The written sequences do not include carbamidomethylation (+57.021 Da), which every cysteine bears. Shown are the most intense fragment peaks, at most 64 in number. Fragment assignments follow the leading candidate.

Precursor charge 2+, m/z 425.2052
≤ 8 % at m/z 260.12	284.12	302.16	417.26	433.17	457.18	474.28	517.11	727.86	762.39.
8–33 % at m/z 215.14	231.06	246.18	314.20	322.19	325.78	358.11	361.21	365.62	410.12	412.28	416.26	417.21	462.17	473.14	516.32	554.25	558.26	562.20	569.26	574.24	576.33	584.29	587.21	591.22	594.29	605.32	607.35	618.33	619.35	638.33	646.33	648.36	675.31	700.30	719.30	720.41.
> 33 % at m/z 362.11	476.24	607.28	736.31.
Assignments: 246.18 (y2+ +VK), 361.21 (y3+ +D), 476.24 (y4+ +D), 607.28 (y5+ +M), 736.31 (y6+ +E), 719.30 (y6-NH3+), 215.14 (a2+)
Peptide: LEMDDVK
Assignment confidence: high
Matched intensity: 33% | Backbone bonds with an ion: 5 of 6 | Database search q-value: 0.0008 | Residues the ladder does not order: V6-K7

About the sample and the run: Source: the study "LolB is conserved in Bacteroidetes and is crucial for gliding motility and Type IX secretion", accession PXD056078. Organism: Flavobacterium johnsoniae. Protein cleavage by trypsin. Tandem mass spectra were obtained on timsTOF Pro.